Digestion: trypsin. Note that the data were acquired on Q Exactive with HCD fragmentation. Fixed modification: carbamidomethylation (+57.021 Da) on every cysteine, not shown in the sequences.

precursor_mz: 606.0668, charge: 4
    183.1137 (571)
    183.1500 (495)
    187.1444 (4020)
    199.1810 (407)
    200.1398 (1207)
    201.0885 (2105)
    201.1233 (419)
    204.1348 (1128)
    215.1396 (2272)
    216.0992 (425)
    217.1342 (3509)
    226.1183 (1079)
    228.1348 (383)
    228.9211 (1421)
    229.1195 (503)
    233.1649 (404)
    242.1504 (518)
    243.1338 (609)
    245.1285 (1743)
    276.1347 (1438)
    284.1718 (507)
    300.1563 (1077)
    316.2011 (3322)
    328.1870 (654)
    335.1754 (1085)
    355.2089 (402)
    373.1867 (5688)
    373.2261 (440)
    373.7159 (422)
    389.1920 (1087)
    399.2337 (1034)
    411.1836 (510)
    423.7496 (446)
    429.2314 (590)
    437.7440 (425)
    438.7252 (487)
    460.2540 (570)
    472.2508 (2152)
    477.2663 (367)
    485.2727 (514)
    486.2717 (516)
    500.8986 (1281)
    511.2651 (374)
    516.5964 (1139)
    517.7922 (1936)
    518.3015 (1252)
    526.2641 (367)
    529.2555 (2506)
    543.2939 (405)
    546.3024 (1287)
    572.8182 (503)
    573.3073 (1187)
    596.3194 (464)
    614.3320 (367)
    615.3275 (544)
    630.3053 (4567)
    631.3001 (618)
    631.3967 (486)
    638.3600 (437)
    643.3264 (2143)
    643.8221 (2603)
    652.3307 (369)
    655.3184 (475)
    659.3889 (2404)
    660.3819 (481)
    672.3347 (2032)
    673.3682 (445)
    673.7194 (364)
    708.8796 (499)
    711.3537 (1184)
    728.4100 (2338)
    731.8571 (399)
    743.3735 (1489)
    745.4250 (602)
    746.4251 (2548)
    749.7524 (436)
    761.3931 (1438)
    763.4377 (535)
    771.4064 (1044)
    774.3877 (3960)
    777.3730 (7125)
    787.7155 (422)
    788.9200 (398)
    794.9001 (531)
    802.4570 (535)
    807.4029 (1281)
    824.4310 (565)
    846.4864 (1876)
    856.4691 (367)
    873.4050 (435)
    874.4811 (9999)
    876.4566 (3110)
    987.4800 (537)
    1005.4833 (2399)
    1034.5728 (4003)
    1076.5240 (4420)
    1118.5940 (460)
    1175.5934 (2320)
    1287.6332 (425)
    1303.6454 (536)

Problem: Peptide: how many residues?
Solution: Its length is 21 residues.

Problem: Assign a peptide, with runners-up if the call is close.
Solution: IQ(deam)RFLSQPFQVAEVFTGHMGK
Match confidence: fairly confident

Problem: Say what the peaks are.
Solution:
y2 +GK: 204.1348
y3 +M: 335.1754
y5 +GH: 529.2555
y6 +T: 630.3053
y7 +F: 777.3730
y7^2: 389.1920
y8^2 +V: 438.7252
y9 +E: 1005.4833
y10 +A: 1076.5240
y11 +V: 1175.5934
y12 +Q: 1303.6454
y12^2: 652.3307
y14^2 +PF: 774.3877
y14^3: 516.5964
b2 +IQ(deam): 243.1338
b3 +R: 399.2337
b4 +F: 546.3024
b5 +L: 659.3889
b6 +S: 746.4251
b6^2: 373.7159
b7 +Q: 874.4811
b7^2: 437.7440
b8^2 +P: 486.2717
b9 +F: 1118.5940
b11^2 +QV: 673.3682
b12^2 +A: 708.8796
y9-H2O: 987.4800
y12-H2O^2: 643.3264
y12-NH3^2: 643.8221
b6-H2O: 728.4100
b7-H2O: 856.4691
b7-NH3^2: 429.2314
b8-H2O^2: 477.2663
b10-NH3^2: 615.3275
a2: 215.1396
a5: 631.3967
a7: 846.4864
internal LS-H2O: 183.1137
internal QV-CO: 200.1398
internal AE: 201.0885
internal LS: 201.1233
internal SQ: 216.0992
internal PF-CO: 217.1342
internal QP: 226.1183
internal QV: 228.1348
internal EV: 229.1195
internal PF: 245.1285
internal FQ: 276.1347
internal VAE: 300.1563
internal QPF: 373.1867
internal PFQVA: 543.2939
internal PFQVAE: 672.3347

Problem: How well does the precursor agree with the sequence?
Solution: From the calculated m/z, 606.0650, an error of +2.9 ppm follows.

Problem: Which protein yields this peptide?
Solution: ATP synthase F(1) complex catalytic subunit beta, mitochondrial (Atp5f1b, P56480), residues 460 to 480.

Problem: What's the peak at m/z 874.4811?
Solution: The peak at m/z 874.4811 is b7: the first 7 residues (IQRFLSQ), charge 1+.

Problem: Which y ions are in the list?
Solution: y2, y3, y5, y6, y7, y8, y9, y10, y11, y12 and y14.